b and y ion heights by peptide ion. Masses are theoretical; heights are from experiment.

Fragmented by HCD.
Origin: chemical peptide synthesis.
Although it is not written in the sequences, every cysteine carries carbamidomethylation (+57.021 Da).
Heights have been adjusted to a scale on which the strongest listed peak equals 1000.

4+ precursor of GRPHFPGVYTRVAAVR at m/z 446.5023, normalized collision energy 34
[
* 175.119,134 y1+
* 199.108,31 b5+++
* 214.130,44 b2+
* 224.624,112 b4++
* 274.187,9 y2+
* 298.159,56 b5++
* 345.224,17 y3+
* 375.196,18 b7++
* 386.743,16 y7++
* 396.900,223 y11+++
* 416.262,24 y4+
* 448.242,604 b4+
* 468.275,112 y8++
* 515.330,33 y5+
* 517.809,79 y9++
* 546.320,537 y10++
* 594.846,1000 y11++
* 668.380,33 y12++
]

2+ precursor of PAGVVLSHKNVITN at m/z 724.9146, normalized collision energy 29
[
* 133.061,212 y1+
* 169.097,345 b2+
* 226.119,479 b3+
* 234.108,743 y2+
* 325.187,865 b4+
* 424.255,637 b5+
* 502.288,256 b10++
* 537.340,297 b6+
* 551.822,769 b11++
* 608.364,1000 b12++
* 640.870,193 y12++
* 658.888,567 b13++
* 912.490,448 y8+
* 1025.574,346 y9+
* 1102.637,296 b11+
* 1124.642,300 y10+
* 1215.721,381 b12+
]

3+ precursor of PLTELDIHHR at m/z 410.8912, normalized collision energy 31
[
* 156.593,12 y2++
* 175.119,703 y1+
* 211.144,289 b2+
* 225.122,666 y3++
* 281.664,449 y4++
* 312.178,1000 y2+
* 339.178,161 y5++
* 395.720,440 y6++
* 441.234,120 b4+
* 449.237,996 y3+
* 460.241,158 y7++
* 460.248,158 b8++
* 510.765,498 y8++
* 562.321,742 y4+
* 567.307,137 y9++
* 669.345,168 b6+
* 677.348,860 y5+
* 790.432,790 y6+
* 919.474,364 y7+
* 919.488,364 b8+
* 1020.522,153 y8+
]

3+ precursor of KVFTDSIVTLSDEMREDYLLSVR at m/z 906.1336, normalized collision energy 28
[
* 175.119,299 y1+
* 228.171,221 b2+
* 375.239,152 b3+
* 591.314,166 b5+
* 641.335,149 y10++
* 705.856,264 y11++
* 750.451,208 y6+
* 791.430,124 b7+
* 863.427,88 y14++
* 890.498,85 b8+
* 913.951,215 y15++
* 963.485,420 y16++
* 983.975,88 b17++
* 1020.028,133 y17++
* 1063.544,466 y18++
* 1121.057,321 y19++
* 1122.049,146 b19++
* 1171.581,493 y20++
* 1245.115,1000 y21++
* 1294.649,252 y22++
]

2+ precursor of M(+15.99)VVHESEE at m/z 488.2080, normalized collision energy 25
[
* 148.060,1000 y1+
* 247.111,92 b2+
* 277.103,62 y2+
* 346.180,70 b3+
* 350.160,83 b6++
* 364.135,63 y3+
* 414.681,244 b7++
* 483.238,84 b4+
* 493.178,53 y4+
* 612.281,144 b5+
* 630.237,155 y5+
* 699.313,248 b6+
* 729.305,264 y6+
* 828.356,713 b7+
]

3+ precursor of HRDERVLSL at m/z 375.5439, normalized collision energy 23
[
* 110.071,14 H immonium
* 132.102,204 y1+
* 147.587,11 b2++
* 205.101,21 b3++
* 219.134,117 y2+
* 269.622,7 b4++
* 347.673,70 b5++
* 397.207,87 b6++
* 409.194,38 b3+
* 453.749,402 b7++
* 494.283,30 y8++
* 497.265,1000 b8++
* 587.388,11 y5+
* 716.430,23 y6+
* 831.457,6 y7+
]

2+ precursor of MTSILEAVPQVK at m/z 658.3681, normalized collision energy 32
[
* 147.113,75 y1+
* 233.095,186 b2+
* 246.181,79 y2+
* 320.127,82 b3+
* 374.240,10 y3+
* 433.212,45 b4+
* 442.266,19 y8++
* 471.293,1000 y4+
* 570.361,125 y5+
* 641.398,220 y6+
* 675.338,13 b6+
* 770.441,306 y7+
* 883.525,338 y8+
* 996.609,43 y9+
* 1083.641,95 y10+
* 1184.688,25 y11+
]

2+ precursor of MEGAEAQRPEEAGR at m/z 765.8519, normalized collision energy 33
[
* 175.119,202 y1+
* 232.140,46 y2+
* 261.090,143 b2+
* 303.178,471 y3+
* 318.112,162 b3+
* 389.149,70 b4+
* 407.712,34 y7++
* 432.220,234 y4+
* 471.741,38 y8++
* 507.260,496 y9++
* 518.192,51 b5+
* 561.263,11 y5+
* 571.781,37 y10++
* 589.229,27 b6+
* 607.300,28 y11++
* 635.810,1000 y12++
* 658.315,551 y6+
* 700.332,41 y13++
* 717.287,25 b7+
* 814.417,19 y7+
* 873.388,207 b8+
* 1099.484,175 b10+
* 1228.526,250 b11+
* 1299.563,33 b12+
* 1356.585,128 b13+
]

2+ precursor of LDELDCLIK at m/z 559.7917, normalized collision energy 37
[
* 147.113,360 y1+
* 229.118,1000 b2+
* 260.197,402 y2+
* 358.161,411 b3+
* 373.281,202 y3+
* 471.245,46 b4+
* 533.312,549 y4+
* 586.272,39 b5+
* 648.339,588 y5+
* 746.303,141 b6+
* 761.423,398 y6+
* 859.387,27 b7+
* 890.465,458 y7+
* 1005.492,581 y8+
]